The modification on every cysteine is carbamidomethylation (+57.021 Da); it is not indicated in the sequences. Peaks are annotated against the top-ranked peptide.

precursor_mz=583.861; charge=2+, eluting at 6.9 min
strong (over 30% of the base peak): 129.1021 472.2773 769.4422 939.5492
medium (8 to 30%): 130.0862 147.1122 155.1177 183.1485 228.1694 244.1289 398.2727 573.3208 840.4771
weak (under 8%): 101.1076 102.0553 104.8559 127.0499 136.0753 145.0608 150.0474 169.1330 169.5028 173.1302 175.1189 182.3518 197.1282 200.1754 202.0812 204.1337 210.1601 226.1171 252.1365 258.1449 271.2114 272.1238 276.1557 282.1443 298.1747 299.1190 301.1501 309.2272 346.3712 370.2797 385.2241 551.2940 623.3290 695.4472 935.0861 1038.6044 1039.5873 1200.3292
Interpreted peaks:
m/z 147.1122: y1
m/z 276.1557: y2
m/z 472.2773: y4
m/z 573.3208: y5
m/z 769.4422: y7
m/z 385.2241: y7²⁺
m/z 840.4771: y8
m/z 939.5492: y9
m/z 1038.6044: y10
m/z 228.1694: b2
m/z 398.2727: b4
m/z 695.4472: b7
m/z 129.1021: y1-H2O
m/z 130.0862: y1-NH3
m/z 258.1449: y2-H2O
m/z 210.1601: b2-H2O
m/z 309.2272: b3-H2O
m/z 101.1076: a1
m/z 200.1754: a2
m/z 370.2797: a4
m/z 169.1330: internal-PV-CO
m/z 197.1282: internal-PV
m/z 298.1747: internal-PVT
m/z 102.0553: E immonium
Sequence: KVVAPVTPVEK (near certain, 99%)
Modified residues: none
Elemental formula: C54H95N13O15
Intensity explained: 75%
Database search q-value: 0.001
Source protein: Large ribosomal subunit protein eL6 (rpl6, Q54D63)
Organism: Dictyostelium discoideum
Neutral mass: 1165.707 Da
Order taken from the database: P5-V6, P8-V9

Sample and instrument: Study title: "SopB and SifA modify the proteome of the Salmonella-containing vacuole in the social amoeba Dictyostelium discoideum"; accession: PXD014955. The study covers Dictyostelium discoideum and Salmonella enterica subsp. enterica serovar Typhimurium str. 14028S. The study asks how the Salmonella Typhimurium effectors SopB and SifA remodel the Salmonella-containing vacuole in the amoeba Dictyostelium discoideum. Fractions enriched in the vacuoles were isolated from amoebae infected with wild-type, sopB or sifA bacteria and analysed by gel-fractionated shotgun proteomics. Conditions of this sample: fraction: gel slice 7. Protease used: trypsin. Instrument: Q Exactive; fragmentation: HCD.